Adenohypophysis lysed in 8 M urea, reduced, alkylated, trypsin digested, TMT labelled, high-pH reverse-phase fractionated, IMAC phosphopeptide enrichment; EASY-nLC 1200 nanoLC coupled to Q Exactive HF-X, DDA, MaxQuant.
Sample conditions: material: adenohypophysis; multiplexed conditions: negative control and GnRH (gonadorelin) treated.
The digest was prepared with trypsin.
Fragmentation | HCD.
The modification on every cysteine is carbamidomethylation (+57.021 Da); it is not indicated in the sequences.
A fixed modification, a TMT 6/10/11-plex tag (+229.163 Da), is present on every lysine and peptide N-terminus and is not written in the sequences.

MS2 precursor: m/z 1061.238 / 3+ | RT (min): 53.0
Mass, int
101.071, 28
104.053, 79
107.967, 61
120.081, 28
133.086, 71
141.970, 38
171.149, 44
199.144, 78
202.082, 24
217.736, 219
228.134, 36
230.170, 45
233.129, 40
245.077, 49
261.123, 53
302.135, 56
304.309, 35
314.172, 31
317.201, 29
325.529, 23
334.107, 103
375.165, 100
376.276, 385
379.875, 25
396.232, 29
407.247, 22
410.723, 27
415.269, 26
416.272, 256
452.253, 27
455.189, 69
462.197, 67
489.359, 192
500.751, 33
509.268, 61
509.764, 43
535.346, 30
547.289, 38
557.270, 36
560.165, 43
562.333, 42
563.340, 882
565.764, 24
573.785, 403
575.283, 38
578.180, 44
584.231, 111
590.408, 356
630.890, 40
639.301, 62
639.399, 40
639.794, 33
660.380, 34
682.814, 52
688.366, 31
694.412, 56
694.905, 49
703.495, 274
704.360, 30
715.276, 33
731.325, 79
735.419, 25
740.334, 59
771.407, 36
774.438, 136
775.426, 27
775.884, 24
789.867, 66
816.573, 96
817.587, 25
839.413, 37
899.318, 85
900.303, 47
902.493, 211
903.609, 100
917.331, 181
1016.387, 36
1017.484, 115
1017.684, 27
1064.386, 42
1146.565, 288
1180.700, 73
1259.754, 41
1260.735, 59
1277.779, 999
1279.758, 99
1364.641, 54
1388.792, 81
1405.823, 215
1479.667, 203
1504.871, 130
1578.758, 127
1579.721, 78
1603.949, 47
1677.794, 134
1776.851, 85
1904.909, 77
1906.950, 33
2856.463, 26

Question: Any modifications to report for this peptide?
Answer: None.

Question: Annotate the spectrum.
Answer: y_1 376.276 | y_2 489.359 | y_3 590.408 | y_4 703.495 | y_5 816.573 | y_6 903.609 | y_8 1180.700 | y_9 1277.779 | y_9++ 639.399 | y_10 1405.823 | y_11 1504.871 | y_12 1603.949 | b_1 317.201 | b_2 416.272 | b_3 563.340 | b_4 660.380 | b_5 774.438 | b_6 902.493 | b_8 1146.565 | b_10 1364.641 | b_11 1479.667 | b_12 1578.758 | b_13 1677.794 | b_14 1776.851 | b_15 1904.909 | y_9-H2O 1259.754 | y_9-NH3 1260.735 | y_10-NH3 1388.792 | y_10-H2O++ 694.412 | y_10-NH3++ 694.905 | a_3 535.346 | internal VV-CO 171.149 | internal VV 199.144 | internal NS 202.082 | internal VQ 228.134 | internal PY-CO 233.129 | internal DE 245.077 | internal PY 261.123 | internal SDV 302.135 | internal DVV 314.172 | internal MSD 334.107 | internal PYN 375.165 | internal PNQD 455.189 | internal PYNS 462.197 | internal PYNSL 575.283 | internal PNQDE 584.231 | internal PYNSLL 688.366 | internal PNQDEM 715.276 | imm. Q 101.071 | imm. M 104.053 | imm. F 120.081 | whole tag 230.170

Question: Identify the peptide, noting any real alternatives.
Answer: SVFPNQDEMSDVVVQPYNSLLTLK - 0.99

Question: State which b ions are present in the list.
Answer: b1, b2, b3, b4, b5, b6, b8, b10, b11, b12, b13, b14 and b15.